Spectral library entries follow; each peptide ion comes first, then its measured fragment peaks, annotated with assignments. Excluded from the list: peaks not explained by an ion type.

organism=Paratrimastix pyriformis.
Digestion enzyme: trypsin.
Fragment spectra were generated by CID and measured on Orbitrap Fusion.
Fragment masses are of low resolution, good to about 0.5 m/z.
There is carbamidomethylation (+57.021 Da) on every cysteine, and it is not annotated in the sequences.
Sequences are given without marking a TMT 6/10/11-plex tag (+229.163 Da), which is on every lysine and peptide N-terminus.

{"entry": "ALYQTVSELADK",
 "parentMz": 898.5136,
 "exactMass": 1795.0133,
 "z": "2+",
 "mass": [273.30, 301.27, 359.28, 376.36, 377.25, 386.39, 414.37, 473.30, 491.33, 549.35, 562.36, 563.22, 577.34, 578.23, 675.43, 676.45, 677.40, 705.39, 706.58, 778.45, 786.50, 788.49, 804.49, 805.57, 806.41, 873.50, 887.58, 889.69, 891.50, 905.49, 974.55, 990.79, 992.62, 1073.60, 1091.76, 1103.62, 1121.70, 1122.82, 1201.77, 1202.86, 1219.76, 1220.65, 1234.82, 1235.93, 1305.89, 1306.91, 1364.82, 1382.89, 1383.78, 1402.88, 1420.86, 1422.02, 1496.03, 1497.17],
 "ab": [6, 18, 2, 99, 4, 8, 37, 3, 19, 7, 25, 2, 34, 4, 38, 4, 8, 48, 5, 5, 6, 19, 15, 2, 43, 5, 18, 53, 38, 15, 3, 33, 17, 4, 50, 14, 35, 3, 5, 16, 33, 6, 30, 2, 21, 2, 3, 39, 5, 4, 100, 17, 22, 2],
 "annotation": ["a1", "b1", "y1-NH3", "y1", "y1 iso1", "a2", "b2", "y2-H2O", "y2", "a3", "y3", "y3 iso1", "b3", "b3 iso1", "y4", "y4 iso1", "a4", "b4", "b4 iso1", "a5", "y5-H2O", "b5-H2O", "y5", "y5 iso1", "b5", "y6-H2O", "b6-H2O", "p-H2O^2+", "y6", "b6", "b7-H2O", "y7", "b7", "y8-H2O", "y8", "b8-H2O", "b8", "b8 iso1", "y9-H2O", "y9-NH3", "y9", "y9 iso1", "b9", "b9 iso1", "b10", "b10 iso1", "y10-H2O", "y10", "y10 iso1", "b11-H2O", "b11", "b11 iso1", "y11", "y11 iso1"]}
Confidence: 99%

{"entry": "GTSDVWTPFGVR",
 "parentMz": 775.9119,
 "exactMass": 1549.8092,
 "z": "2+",
 "mass": [287.26, 388.23, 447.29, 475.30, 558.23, 572.25, 575.30, 590.26, 591.35, 659.39, 676.43, 689.30, 766.89, 862.46, 875.41, 948.55, 958.60, 961.63, 976.52, 1058.57, 1163.64, 1220.72, 1264.72, 1277.55, 1376.71, 1377.74],
 "ab": [4, 5, 3, 4, 12, 3, 20, 100, 4, 3, 12, 16, 39, 15, 19, 2, 14, 94, 37, 2, 8, 4, 4, 4, 10, 2],
 "annotation": ["b1", "b2", "a3", "b3", "y5-NH3", "b4-H2O", "y5", "b4", "b4 iso1", "y6-NH3", "y6", "b5", "p-H2O^2+", "y7", "b6", "a7", "b7-H2O", "y8", "b7", "y9-H2O", "y10", "b9", "y11", "b10", "b11", "b11 iso1"]}
Confidence: 99%

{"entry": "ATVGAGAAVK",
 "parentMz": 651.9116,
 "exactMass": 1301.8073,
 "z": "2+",
 "mass": [273.32, 301.31, 358.28, 359.15, 374.31, 376.33, 377.25, 384.31, 402.33, 403.31, 457.34, 473.32, 475.37, 476.29, 483.25, 501.32, 502.31, 546.47, 558.27, 559.25, 601.46, 617.35, 629.52, 642.92, 674.35, 675.39, 686.38, 687.33, 729.57, 745.50, 757.32, 758.41, 802.52, 803.66, 828.52, 829.70, 899.58, 901.60, 927.66, 984.69, 1002.82],
 "ab": [10, 24, 9, 2, 6, 59, 2, 4, 39, 2, 9, 14, 35, 2, 11, 52, 5, 39, 30, 2, 11, 19, 60, 54, 55, 3, 22, 2, 4, 21, 32, 3, 100, 7, 42, 2, 2, 34, 47, 2, 48],
 "annotation": ["a1", "b1", "y1-H2O", "y1-H2O iso1", "a2", "y1", "y1 iso1", "b2-H2O", "b2", "b2 iso1", "y2-H2O", "a3", "y2", "y2 iso1", "b3-H2O", "b3", "b3 iso1", "y3", "b4", "b4 iso1", "a5", "y4", "b5", "p-H2O^2+", "y5", "y5 iso1", "b6", "b6 iso1", "a7", "y6", "b7", "b7 iso1", "y7", "y7 iso1", "b8", "b8 iso1", "a9", "y8", "b9", "y9-H2O", "y9"]}
Confidence: 99%

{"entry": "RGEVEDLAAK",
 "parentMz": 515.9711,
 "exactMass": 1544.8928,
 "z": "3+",
 "mass": [286.83, 376.30, 377.26, 400.73, 447.36, 448.44, 458.35, 510.00, 550.40, 585.89, 631.42, 632.61, 746.48, 898.41, 915.42],
 "ab": [3, 11, 1, 8, 22, 3, 100, 5, 21, 6, 24, 4, 3, 2, 2],
 "annotation": ["b3^2+", "y1", "y1 iso1", "b5^2+", "y2", "y2 iso1", "b6^2+", "p-H2O^3+", "b8^2+", "b9^2+", "y4", "y4 iso1", "y5", "b6-NH3", "b6"]}
Confidence: 99%

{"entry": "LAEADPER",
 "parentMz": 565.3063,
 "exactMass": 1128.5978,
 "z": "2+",
 "mass": [175.18, 343.26, 383.19, 401.28, 402.42, 543.29, 544.23, 587.20, 729.37, 955.52],
 "ab": [4, 2, 2, 88, 4, 4, 1, 2, 100, 3],
 "annotation": ["y1", "b1", "y3-H2O", "y3", "y3 iso1", "b3", "b3 iso1", "y5", "b5", "b7"]}
Confidence: 99%

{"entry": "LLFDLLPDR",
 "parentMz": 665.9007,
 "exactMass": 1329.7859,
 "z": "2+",
 "mass": [290.25, 315.37, 343.28, 370.26, 387.19, 456.26, 500.30, 575.45, 585.49, 603.36, 613.31, 614.34, 657.00, 718.45, 719.59, 728.63, 831.61, 875.57, 944.59, 988.52, 1156.78, 1157.65],
 "ab": [3, 4, 12, 9, 9, 7, 3, 3, 4, 7, 100, 4, 15, 99, 7, 11, 15, 5, 21, 18, 29, 4],
 "annotation": ["y2", "a1", "b1", "y3-NH3", "y3", "b2", "y4", "a3", "b3-H2O", "b3", "y5", "y5 iso1", "p-H2O^2+", "b4", "b4 iso1", "y6", "b5", "y7", "b6", "y8", "b8", "b8 iso1"]}
Confidence: 99%